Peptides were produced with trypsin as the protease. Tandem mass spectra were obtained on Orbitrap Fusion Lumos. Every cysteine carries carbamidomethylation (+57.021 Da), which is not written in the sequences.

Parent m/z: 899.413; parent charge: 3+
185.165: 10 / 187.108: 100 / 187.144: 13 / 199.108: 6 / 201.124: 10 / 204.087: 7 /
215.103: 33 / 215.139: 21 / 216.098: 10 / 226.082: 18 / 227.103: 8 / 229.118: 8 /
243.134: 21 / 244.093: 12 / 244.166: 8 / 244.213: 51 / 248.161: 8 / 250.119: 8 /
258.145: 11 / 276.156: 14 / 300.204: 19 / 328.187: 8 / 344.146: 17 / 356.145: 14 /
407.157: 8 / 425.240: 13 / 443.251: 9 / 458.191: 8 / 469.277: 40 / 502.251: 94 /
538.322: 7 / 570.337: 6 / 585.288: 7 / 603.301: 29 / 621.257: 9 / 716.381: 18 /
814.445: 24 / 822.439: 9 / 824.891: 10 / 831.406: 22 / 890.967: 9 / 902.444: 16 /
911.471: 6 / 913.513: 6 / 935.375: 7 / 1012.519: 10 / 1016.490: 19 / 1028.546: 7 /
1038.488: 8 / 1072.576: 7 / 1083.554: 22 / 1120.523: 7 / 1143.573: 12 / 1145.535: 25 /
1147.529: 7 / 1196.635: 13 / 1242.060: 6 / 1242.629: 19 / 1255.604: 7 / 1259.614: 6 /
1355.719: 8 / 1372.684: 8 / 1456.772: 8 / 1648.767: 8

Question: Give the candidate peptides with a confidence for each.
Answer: DVENYENAIKDM(ox)IENADITPEEK - 99%

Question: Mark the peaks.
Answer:
  187.108 a2
  187.144 int. IT-CO
  199.108 int. TP
  201.124 int. VE-CO
  215.103 b2
  215.139 int. IT
  216.098 int. EN-CO
  226.082 int. EN-H2O
  227.103 int. PE
  229.118 int. VE
  243.134 int. IE
  244.093 int. EN
  258.145 y2-H2O
  276.156 y2
  344.146 b3
  356.145 int. PEE
  407.157 int. ENY
  458.191 b4
  502.251 y4
  585.288 y5-H2O
  603.301 y5
  621.257 b5
  716.381 y6
  824.891 y14++
  831.406 y7
  902.444 y8
  935.375 b8
  1016.490 y9
  1038.488 y18++
  1145.535 y10
  1648.767 y14

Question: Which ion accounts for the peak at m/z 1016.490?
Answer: m/z 1016.490, ion y9, the last 9 residues (NADITPEEK), charge 1+.